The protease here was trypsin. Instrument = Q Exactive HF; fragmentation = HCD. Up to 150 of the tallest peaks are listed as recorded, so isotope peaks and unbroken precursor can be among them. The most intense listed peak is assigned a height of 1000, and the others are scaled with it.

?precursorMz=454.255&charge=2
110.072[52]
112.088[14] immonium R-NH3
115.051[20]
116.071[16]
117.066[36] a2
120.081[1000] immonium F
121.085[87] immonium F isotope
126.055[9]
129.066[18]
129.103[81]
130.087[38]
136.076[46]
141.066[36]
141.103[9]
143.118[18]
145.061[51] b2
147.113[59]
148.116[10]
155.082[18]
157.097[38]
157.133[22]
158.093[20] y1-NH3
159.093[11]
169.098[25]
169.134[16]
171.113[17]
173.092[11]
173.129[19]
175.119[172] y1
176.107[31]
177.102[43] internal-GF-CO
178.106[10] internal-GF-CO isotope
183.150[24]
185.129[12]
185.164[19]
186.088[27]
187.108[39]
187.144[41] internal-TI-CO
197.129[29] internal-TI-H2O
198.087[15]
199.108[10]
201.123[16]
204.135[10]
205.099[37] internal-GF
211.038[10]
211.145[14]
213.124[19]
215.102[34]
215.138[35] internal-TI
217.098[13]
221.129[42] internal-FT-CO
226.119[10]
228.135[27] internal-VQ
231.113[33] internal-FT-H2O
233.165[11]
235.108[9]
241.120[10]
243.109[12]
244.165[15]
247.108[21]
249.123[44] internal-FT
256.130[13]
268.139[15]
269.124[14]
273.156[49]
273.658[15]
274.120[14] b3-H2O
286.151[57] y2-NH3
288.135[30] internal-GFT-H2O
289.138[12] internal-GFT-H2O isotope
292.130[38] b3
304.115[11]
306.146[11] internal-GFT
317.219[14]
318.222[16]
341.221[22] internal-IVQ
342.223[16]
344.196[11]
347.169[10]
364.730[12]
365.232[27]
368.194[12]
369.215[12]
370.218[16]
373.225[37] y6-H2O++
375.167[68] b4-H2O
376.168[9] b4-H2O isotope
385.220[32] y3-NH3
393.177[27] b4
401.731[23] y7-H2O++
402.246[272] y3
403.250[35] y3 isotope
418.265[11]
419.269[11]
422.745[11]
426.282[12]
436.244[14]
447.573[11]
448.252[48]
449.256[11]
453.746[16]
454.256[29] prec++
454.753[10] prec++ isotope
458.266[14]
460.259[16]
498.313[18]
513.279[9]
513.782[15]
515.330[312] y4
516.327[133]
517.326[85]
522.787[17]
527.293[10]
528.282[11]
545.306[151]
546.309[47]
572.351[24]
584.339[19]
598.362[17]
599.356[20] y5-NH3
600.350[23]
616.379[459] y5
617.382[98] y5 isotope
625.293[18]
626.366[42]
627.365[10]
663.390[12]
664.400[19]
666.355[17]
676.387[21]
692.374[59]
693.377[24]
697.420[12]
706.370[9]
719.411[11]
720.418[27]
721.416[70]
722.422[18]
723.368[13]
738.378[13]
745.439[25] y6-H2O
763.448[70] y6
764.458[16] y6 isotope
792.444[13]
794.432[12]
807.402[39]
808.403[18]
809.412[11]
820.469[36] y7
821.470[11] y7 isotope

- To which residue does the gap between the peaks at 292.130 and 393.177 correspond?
  Between the peaks lies a gap of 101.047, matching threonine (T), for which the residue mass is 101.048.

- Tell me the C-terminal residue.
  The residue is arginine (R).

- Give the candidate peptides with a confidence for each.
  1. SGFTIVQR - firm
Likely interfering peptide: GGAGFPTGLK (2+, m/z 452.75): 115.051 b2, 147.113 y1, 186.088 b3, 243.109 b4, 317.219 y3, 418.265 y4, 719.411 y7